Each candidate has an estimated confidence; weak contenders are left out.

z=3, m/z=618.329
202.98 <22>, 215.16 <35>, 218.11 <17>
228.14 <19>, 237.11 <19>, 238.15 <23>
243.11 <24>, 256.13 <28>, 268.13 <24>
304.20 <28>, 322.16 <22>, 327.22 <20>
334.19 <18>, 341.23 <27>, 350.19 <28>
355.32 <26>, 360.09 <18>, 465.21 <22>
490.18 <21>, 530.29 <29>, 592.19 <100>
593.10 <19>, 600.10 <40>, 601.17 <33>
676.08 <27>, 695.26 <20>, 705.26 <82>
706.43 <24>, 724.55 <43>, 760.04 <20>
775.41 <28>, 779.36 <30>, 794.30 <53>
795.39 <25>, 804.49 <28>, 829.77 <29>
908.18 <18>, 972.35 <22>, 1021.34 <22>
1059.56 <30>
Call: VHISNSGVPSAVIGIC[+57.0215]SR (very high, 99%)
Modifications: carbamidomethylation on C16
Molecular formula: C78H133N25O25S
Calculated mass: 1851.9625 Da
Backbone bonds with an ion: 9 of 17
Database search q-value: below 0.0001
Neutral mass: 1851.965 Da
Stretches of unproven order: V1-H2, S4-G7, P9-S10, I15-R18
Marked peaks: b2 (237.11); y4^2+ (268.13); a3 (322.16); b3 (350.19); b10^2+ (490.18); y10^2+ (530.29); y5 (592.19); y5 isotope (593.10); b7 (695.26); y6 (705.26); y6 isotope (706.43); b8 (794.30); b8 isotope (795.39); y7 (804.49); y10 (1059.56)

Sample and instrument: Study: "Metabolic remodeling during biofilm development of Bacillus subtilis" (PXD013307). This sample is of Bacillus subtilis subsp. subtilis NCIB 3610 = ATCC 6051 = DSM 10 origin. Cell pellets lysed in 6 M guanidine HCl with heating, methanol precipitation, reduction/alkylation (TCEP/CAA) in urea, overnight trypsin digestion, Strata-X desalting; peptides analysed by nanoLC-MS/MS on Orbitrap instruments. Conditions of this sample: strain: NCIB 3610; material: pellicle biofilm cells; time: 32 h. Proteins were subjected to digestion with trypsin. Fragmentation method: HCD. Fragment tolerance: 0.5 m/z.